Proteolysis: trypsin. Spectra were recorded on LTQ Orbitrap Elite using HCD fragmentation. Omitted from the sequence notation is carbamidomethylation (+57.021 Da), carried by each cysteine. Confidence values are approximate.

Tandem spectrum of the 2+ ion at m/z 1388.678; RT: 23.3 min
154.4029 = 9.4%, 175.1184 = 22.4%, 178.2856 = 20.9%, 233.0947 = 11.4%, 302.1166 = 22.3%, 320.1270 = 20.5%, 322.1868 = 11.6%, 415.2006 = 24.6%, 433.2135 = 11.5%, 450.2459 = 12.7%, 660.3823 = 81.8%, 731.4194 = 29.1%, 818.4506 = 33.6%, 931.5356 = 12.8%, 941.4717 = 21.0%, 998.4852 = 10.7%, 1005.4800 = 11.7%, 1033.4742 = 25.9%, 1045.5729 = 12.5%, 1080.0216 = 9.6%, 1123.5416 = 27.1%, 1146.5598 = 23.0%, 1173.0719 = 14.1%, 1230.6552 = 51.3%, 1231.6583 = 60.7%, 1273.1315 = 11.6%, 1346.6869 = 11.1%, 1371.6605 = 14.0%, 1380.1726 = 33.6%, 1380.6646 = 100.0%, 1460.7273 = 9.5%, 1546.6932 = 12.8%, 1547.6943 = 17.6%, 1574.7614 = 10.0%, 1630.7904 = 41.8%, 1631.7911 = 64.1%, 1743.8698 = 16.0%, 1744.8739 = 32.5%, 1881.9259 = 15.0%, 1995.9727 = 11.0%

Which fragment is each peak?
175.1184 is y1; 322.1868 is y2; 450.2459 is y3; 660.3823 is y5; 731.4194 is y6; 818.4506 is y7; 931.5356 is y8; 1045.5729 is y9; 1230.6552 is y11; 1630.7904 is y15; 1743.8698 is y16; 233.0947 is b2; 320.1270 is b3; 433.2135 is b4; 1033.4742 is b9; 1146.5598 is b10; 1546.6932 is b14; 302.1166 is b3-H2O; 415.2006 is b4-H2O; 1005.4800 is a9; 1380.1726 is parent-NH3^2+; 1231.6583 is y11 isotope; 1380.6646 is parent-NH3^2+ isotope; 1547.6943 is b14 isotope; 1631.7911 is y15 isotope; 1744.8739 is y16 isotope

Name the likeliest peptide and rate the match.
TMSIVSYNHLGNNDGQNLSAPLQFR, 99%

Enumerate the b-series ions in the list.
b2, b3, b4, b9, b10 and b14.